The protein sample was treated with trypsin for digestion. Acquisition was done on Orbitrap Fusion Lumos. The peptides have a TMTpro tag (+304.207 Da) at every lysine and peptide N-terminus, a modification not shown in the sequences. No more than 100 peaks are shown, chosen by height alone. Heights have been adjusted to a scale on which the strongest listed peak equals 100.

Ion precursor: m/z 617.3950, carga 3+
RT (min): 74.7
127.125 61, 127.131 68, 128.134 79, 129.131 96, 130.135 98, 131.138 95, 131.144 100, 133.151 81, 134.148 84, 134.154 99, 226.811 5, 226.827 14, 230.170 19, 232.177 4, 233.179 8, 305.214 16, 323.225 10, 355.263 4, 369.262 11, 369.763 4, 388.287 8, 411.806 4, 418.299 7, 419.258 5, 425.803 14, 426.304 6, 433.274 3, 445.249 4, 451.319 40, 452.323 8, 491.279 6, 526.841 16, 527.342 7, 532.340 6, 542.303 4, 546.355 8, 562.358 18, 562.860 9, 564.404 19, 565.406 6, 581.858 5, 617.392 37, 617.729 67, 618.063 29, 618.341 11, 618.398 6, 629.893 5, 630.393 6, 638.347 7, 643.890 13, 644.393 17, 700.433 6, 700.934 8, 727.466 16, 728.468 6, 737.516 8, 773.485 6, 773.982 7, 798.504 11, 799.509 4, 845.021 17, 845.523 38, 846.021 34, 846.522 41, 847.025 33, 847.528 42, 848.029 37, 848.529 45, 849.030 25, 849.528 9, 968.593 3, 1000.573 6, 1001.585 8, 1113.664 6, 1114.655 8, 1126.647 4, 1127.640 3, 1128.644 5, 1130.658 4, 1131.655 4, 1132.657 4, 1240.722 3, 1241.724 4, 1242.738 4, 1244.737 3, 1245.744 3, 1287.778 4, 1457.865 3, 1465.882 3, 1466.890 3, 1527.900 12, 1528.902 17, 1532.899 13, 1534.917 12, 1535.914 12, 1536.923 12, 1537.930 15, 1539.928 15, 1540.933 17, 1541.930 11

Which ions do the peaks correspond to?
m/z 451.32: y(1)
m/z 564.40: y(2)
m/z 727.47: y(3)
m/z 798.50: y(4)
m/z 1000.57: y(5)
m/z 1113.66: y(6)
m/z 737.52: b(1)
m/z 369.26: b(1)^2+
m/z 425.80: b(2)^2+
m/z 526.84: b(3)^2+
m/z 562.36: b(4)^2+
m/z 643.89: b(5)^2+
m/z 700.43: b(6)^2+
m/z 617.39: precursor^3+
m/z 305.21: whole tag
m/z 127.13: reporter
m/z 127.13: reporter
m/z 128.13: reporter
m/z 129.13: reporter
m/z 130.14: reporter
m/z 131.14: reporter
m/z 131.14: reporter
m/z 133.15: reporter
m/z 134.15: reporter
m/z 134.15: reporter
m/z 369.76: b(1)^2+ iso1
m/z 426.30: b(2)^2+ iso1
m/z 452.32: y(1) iso1
m/z 527.34: b(3)^2+ iso1
m/z 562.86: b(4)^2+ iso1
m/z 565.41: y(2) iso1
m/z 617.73: precursor^3+ iso1
m/z 618.06: precursor^3+ iso2
m/z 618.40: precursor^3+ iso3
m/z 644.39: b(5)^2+ iso1
m/z 700.93: b(6)^2+ iso1
m/z 728.47: y(3) iso1
m/z 799.51: y(4) iso1
m/z 1001.59: y(5) iso1

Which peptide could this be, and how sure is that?
KLW[Oxidation]AYIK
Estimated confidence: fairly confident

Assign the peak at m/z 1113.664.
m/z 1113.664 is assigned as y(6), that is, the last 6 residues (LWAYIK), charge 1+.

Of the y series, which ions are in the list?
y1, y2, y3, y4, y5 and y6.

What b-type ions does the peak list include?
b1, b2, b3, b4, b5 and b6.